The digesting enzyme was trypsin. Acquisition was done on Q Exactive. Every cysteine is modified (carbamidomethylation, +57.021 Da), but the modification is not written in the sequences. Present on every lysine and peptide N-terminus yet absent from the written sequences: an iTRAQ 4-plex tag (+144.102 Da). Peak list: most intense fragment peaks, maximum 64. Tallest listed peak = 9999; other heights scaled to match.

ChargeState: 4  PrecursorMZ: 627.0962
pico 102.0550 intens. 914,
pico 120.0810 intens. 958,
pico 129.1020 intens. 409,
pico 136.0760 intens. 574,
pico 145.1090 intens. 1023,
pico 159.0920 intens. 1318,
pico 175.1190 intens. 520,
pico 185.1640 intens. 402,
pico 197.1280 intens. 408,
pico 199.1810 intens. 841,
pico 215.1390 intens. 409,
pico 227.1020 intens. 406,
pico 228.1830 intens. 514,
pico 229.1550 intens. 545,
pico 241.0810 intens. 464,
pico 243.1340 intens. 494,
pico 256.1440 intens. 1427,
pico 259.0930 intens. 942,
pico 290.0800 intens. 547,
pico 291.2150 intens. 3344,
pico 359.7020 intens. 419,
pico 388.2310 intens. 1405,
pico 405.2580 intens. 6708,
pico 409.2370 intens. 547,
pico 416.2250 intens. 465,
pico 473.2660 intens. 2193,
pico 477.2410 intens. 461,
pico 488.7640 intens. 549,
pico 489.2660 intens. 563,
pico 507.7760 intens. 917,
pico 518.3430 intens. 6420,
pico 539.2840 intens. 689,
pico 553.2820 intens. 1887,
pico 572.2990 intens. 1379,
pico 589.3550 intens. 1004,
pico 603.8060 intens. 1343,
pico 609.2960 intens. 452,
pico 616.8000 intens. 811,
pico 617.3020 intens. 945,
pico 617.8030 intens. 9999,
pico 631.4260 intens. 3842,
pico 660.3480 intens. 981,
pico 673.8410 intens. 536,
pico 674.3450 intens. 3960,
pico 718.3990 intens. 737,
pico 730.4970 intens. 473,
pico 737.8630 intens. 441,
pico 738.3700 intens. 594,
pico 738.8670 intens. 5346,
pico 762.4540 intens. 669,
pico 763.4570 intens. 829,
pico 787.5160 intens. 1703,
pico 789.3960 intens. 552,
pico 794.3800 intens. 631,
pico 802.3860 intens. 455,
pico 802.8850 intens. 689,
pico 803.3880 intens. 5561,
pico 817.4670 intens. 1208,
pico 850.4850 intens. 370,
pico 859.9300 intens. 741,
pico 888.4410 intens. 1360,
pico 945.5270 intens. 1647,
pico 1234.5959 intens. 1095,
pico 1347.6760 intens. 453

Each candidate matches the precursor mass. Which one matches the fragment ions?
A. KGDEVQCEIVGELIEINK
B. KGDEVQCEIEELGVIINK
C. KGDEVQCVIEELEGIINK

B.

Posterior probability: 0.99
Fragment annotation: 617.8030 b8++; 405.2580 y2; 518.3430 y3; 803.3880 b11++; 738.8670 b10++; 674.3450 b9++; 631.4260 y4; 291.2150 y1; 473.2660 b6++; 553.2820 b7++; 787.5160 y6; 945.5270 b6; 388.2310 y2-NH3; 888.4410 b13++; 817.4670 b5; 1234.5959 b8; 145.1090 whole tag; 589.3550 b3; 259.0930 internal-EE; 102.0550 immonium E; 859.9300 b12++; 718.3990 b4; 794.3800 b11-H2O++; 409.2370 b5++; 290.0800 internal-CE; 229.1550 b2-NH3++; 243.1340 internal-EI; 730.4970 y5; 241.0810 internal-EE-H2O; 1347.6760 b9; 609.2960 b8-NH3++; 359.7020 b4++; 215.1390 internal-EI-CO